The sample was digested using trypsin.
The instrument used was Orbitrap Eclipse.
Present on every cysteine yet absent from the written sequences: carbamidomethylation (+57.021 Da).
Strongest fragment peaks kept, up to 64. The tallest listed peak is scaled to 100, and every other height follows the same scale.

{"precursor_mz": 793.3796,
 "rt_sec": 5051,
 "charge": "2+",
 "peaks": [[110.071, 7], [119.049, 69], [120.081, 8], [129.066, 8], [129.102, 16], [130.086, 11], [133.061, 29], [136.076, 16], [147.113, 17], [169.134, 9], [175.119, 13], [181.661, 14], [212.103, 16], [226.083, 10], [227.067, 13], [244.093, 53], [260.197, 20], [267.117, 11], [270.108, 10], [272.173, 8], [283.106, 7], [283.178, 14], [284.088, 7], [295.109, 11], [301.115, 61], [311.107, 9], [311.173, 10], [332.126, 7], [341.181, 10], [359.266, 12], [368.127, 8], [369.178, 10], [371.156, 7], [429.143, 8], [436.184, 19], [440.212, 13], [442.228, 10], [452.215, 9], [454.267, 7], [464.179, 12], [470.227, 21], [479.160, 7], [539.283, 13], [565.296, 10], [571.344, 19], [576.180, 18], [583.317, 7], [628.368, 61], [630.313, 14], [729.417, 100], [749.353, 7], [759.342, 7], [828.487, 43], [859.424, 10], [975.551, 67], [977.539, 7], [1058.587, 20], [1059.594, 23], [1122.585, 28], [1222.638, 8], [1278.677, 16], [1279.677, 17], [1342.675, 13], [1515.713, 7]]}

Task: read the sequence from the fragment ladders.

Precursor m/z = 793.3796, charge = 2+, neutral mass = 1584.745 Da.

y ladder from the C-terminus, baseline water + proton = 19.018:
y1 147.113: +128.095 = K
y2 260.197: +113.084 = L/I
y3 359.266: +99.069 = V
y5 571.344: +212.078 = tentatively D + P, order unknown
y6 628.368: +57.024 = G
y7 729.417: +101.049 = T
y8 828.487: +99.070 = V
y9 975.551: +147.064 = F
y10 1122.585: +147.034 = M(+15.99)
y12 1342.675: +220.090 = tentatively G + Y, order unknown
From the last y ion to the whole peptide (MH+): 243.08 = tentatively D + Q, or E + N, order unknown

b series, N-terminal residue first, counted from a proton (1.007):
b2 244.093: +243.086 = tentatively D + Q, or E + N, or G + W, order unknown
b3 301.115: +57.022 = G
b4 464.179: +163.064 = Y

These steps get as far as [gap 243.086]GYM(+15.99)FVTG[gap 212.078]VLK, leaving the gaps open. L = Leu or Ile.

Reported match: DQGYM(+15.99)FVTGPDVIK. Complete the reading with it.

243.086 = DQ (calculated 243.086)
212.078 = PD (calculated 212.080)
Whole peptide: calculated 1584.749 Da, measured 1584.745.

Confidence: high
Peak labels: 147.113: y_1, 260.197: y_2, 359.266: y_3, 571.344: y_5, 628.368: y_6, 729.417: y_7, 828.487: y_8, 975.551: y_9, 1122.585: y_10, 1342.675: y_12, 244.093: b_2, 301.115: b_3, 464.179: b_4, 129.102: y_1-H2O, 130.086: y_1-NH3, 1058.587: y_10-CH4SO, 1278.677: y_12-CH4SO, 226.083: b_2-H2O, 227.067: b_2-NH3, 283.106: b_3-H2O, 284.088: b_3-NH3, 436.184: a_4, 270.108: internal GPD, 311.107: internal YM(+15.99), 368.127: internal GYM(+15.99), 369.178: internal GPDV, 371.156: internal TGPD, 120.081: imm F, 136.076: imm Y, 1059.594: y_10-CH4SO isotope, 1279.677: y_12-CH4SO isotope